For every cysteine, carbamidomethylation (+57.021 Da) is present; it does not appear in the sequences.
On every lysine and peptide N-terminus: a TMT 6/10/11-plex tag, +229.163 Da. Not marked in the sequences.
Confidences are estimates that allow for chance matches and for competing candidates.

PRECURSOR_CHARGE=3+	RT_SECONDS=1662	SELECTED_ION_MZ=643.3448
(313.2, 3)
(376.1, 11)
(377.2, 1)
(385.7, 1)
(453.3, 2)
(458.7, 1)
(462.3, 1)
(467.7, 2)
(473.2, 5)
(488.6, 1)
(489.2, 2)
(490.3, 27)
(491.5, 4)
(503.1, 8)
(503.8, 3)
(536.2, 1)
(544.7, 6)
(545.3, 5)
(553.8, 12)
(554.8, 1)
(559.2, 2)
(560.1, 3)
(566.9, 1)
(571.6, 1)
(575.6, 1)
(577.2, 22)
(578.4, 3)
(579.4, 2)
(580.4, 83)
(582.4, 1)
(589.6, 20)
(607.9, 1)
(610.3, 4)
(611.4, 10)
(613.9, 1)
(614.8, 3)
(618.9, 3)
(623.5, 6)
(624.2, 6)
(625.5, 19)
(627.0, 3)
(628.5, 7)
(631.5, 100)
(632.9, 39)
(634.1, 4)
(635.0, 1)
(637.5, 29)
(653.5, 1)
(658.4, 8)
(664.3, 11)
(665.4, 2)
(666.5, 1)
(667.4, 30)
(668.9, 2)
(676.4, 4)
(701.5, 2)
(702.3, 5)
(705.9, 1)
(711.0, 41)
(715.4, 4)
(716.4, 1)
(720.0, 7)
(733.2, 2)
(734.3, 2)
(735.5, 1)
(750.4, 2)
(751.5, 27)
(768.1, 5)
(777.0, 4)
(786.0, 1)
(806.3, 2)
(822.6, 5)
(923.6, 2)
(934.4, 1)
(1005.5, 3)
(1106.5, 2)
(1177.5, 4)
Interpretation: ALMSSSQATASSSNK, probability 99%
Modified residues: only the fixed ones | Formula: C73[13C]8H140N20[15N]2O29S | Error: +2.0 ppm | Bonds covered: 8 of 14 | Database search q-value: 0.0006 | Taxon: Mus musculus | Measured neutral mass: 1927.013 Da | Stretches of unproven order: A1-M3, S4-A8
Peak labels: y1 at 376.1, y1 M+1 at 377.2, y2-NH3 at 473.2, y2 at 490.3, y2 M+1 at 491.5, b3 at 545.3, b9²⁺ at 553.8, y3 at 577.2, y3 M+1 at 578.4, b10-H2O²⁺ at 580.4, b10²⁺ at 589.6, b11²⁺ at 632.9, parent-H2O³⁺ at 637.5, y4 at 664.3, y4 M+1 at 665.4, b12-H2O²⁺ at 667.4, b12²⁺ at 676.4, b13-H2O²⁺ at 711.0, b13²⁺ at 720.0, y5 at 751.5, b14²⁺ at 777.0, y6 at 822.6, b8 at 1005.5, b9 at 1106.5, b10 at 1177.5

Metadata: The study covers Homo sapiens and Mus musculus. Peptides were produced with trypsin as the protease. The fragmentation method was CID. Fragments were measured at unit resolution, so match them within 0.5 m/z.